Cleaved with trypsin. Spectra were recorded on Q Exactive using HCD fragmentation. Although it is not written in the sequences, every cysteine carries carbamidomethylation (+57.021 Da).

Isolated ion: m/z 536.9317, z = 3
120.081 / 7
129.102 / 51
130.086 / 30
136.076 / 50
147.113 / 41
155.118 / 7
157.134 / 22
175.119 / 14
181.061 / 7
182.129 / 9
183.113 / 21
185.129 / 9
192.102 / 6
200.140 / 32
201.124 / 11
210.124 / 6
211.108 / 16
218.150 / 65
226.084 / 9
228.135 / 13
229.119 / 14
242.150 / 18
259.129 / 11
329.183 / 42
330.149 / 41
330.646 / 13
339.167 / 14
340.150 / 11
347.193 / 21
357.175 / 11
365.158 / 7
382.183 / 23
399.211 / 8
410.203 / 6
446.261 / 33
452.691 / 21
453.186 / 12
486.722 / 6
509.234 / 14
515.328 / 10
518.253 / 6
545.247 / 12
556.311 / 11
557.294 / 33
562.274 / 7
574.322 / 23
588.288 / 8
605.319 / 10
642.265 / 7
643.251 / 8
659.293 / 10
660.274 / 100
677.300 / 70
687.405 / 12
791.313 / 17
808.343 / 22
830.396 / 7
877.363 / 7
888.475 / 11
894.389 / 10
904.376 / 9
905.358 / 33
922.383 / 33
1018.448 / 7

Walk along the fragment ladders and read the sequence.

The precursor appears at m/z 536.9317 with charge 3+; its neutral mass is 1607.773 Da.

y series from the C-terminal end, starting value H2O + H+ (19.018):
y1 147.113: +128.095 = K
y2 218.150: +71.037 = A
y3 347.193: +129.043 = E
y4 446.261: +99.068 = V
y5 574.322: +128.061 = Q
y6 687.405: +113.083 = L/I
Intact peptide (MH+) less the final y ion: 921.38 = an unassigned stretch

The b series is read from the N-terminus and starts from a proton (1.007):
b 399.211: +398.204 = an unassigned stretch
b 562.274: +163.063 = Y
b 677.300: +115.026 = D
b 808.343: +131.043 = M
b 922.383: +114.040 = N

Together the steps give <gap 398.204>YDMNLQVEAK, with each open stretch written as its mass. L is written for L/I.

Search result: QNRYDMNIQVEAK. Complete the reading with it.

- QNR: calculated 398.203, observed 398.204
Its calculated mass is 1607.773 Da, and the precursor gives 1607.773.

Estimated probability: 0.99
Peak labels: 129.102: y1-H2O | 130.086: y1-NH3 | 136.076: Imm-Y | 147.113: y1 | 200.140: y2-H2O | 201.124: y2-NH3 | 211.108: internal VE-H2O | 218.150: y2 | 226.084: b2-NH3 | 228.135: internal NI | 229.119: internal VE | 242.150: internal IQ | 329.183: y3-H2O | 330.149: b5-H2O++ | 339.167: internal QVE-H2O | 347.193: y3 | 357.175: internal QVE | 382.183: b3-NH3 | 399.211: b3 | 446.261: y4 | 452.691: b7-H2O++ | 453.186: b7-NH3++ | 509.234: b8-H2O++ | 545.247: b4-NH3 | 556.311: y5-H2O | 557.294: y5-NH3 | 562.274: b4 | 574.322: y5 | 659.293: b5-H2O | 660.274: b5-NH3 | 677.300: b5 | 687.405: y6 | 791.313: b6-NH3 | 808.343: b6 | 894.389: a7 | 904.376: b7-H2O | 905.358: b7-NH3 | 922.383: b7 | 1018.448: b8-NH3